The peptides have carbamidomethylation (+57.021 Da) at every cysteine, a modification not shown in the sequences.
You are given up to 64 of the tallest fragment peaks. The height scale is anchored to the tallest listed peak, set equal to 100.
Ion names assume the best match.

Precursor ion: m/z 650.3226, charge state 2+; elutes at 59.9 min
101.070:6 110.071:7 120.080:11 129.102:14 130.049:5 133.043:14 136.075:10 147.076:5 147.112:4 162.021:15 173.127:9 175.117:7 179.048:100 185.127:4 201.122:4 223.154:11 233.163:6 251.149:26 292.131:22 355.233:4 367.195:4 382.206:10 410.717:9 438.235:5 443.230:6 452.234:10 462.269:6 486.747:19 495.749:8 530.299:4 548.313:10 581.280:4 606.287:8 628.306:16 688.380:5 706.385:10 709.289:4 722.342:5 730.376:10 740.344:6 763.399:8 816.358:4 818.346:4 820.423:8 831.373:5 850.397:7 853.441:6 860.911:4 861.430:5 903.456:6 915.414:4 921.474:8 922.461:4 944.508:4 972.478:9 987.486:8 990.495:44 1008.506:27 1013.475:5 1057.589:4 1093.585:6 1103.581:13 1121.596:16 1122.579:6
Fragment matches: [(179.048, "y1 +C"), (292.131, "y2 +I"), (251.149, "b2 +HL"), (548.313, "b5 +PTV"), (706.385, "b7 +SA"), (763.399, "b8 +G"), (382.206, "b8²⁺"), (820.423, "b9 +G"), (410.717, "b9²⁺"), (921.474, "b10 +T"), (1008.506, "b11 +S"), (1121.596, "b12 +I"), (688.380, "b7-H2O"), (903.456, "b10-H2O"), (452.234, "b10-H2O²⁺"), (990.495, "b11-H2O"), (495.749, "b11-H2O²⁺"), (1103.581, "b12-H2O"), (223.154, "a2"), (173.127, "internal-TV-CO"), (201.122, "internal-TV"), (110.071, "Imm-H"), (133.043, "Imm-C(cam)")]
Candidate: HLPTVSAGGTSIC
Estimated probability: 99%
Alternative assignments: nothing close
PTMs: only the fixed ones
Elemental formula: C54H90N16O19S
Theoretical neutral mass: 1298.6289 Da
Explained intensity: 58%
Bond coverage: 8 of 12
Neutral mass: 1298.631 Da
Specificity: one end was not made by the enzyme
Order not shown by the fragments: H1-L2, P3-V5, S6-A7

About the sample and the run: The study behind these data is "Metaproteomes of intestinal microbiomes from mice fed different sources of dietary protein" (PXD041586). The sample: strain: C57BL/6J; material: feces; treatment: 20% casein protein diet. Digestion of the proteins employed trypsin. Spectra were recorded on Q Exactive HF using HCD fragmentation.